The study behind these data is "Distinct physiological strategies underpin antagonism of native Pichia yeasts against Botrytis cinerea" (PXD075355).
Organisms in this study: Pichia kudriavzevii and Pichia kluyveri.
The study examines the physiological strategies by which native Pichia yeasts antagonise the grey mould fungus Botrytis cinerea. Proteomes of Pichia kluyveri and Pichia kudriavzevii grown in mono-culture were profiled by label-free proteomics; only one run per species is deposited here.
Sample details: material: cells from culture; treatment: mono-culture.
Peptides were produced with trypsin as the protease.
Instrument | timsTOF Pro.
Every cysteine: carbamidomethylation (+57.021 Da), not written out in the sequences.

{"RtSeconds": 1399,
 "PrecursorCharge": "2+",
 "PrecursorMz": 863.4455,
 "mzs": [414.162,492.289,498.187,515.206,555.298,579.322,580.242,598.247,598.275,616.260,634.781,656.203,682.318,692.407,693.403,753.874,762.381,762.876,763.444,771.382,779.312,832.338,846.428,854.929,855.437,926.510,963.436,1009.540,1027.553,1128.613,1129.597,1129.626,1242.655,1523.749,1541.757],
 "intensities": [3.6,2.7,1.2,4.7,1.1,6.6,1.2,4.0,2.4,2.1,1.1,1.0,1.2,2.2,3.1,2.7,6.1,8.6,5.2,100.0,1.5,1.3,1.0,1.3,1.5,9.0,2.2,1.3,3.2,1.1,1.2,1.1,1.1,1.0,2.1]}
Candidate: AIPDSNTTYAISGFIR [99%]
Molecular formula: C77H120N20O25
Calculated mass: 1724.8733 Da
Precursor error: +1.8 ppm
Share of listed intensity explained: 87%
Source protein: 40S ribosomal protein S21 (DAPK24_006540, A0AAV5QY13)
Protein positions: 45-60
Taxon: Pichia kluyveri
Observed mass: 1724.876 Da
Order not fixed by the main ion series: A1-I2, P3-S5, G13-R16
What each peak is:
m/z 771.382: y14^2+
m/z 926.510: y8
m/z 762.876: y14-NH3^2+
m/z 579.322: y5
m/z 762.381: y14-H2O^2+
m/z 763.444: y7
m/z 515.206: int. PDSNT
m/z 414.162: int. PDSN
m/z 1027.553: y9
m/z 492.289: y4
m/z 598.275: b6
m/z 692.407: y6
m/z 963.436: b9
m/z 1541.757: y14
m/z 855.437: p-NH3^2+ isotope
m/z 1009.540: y9-H2O
m/z 854.929: p-NH3^2+
m/z 1242.655: y11
m/z 1128.613: y10
m/z 1523.749: y14-H2O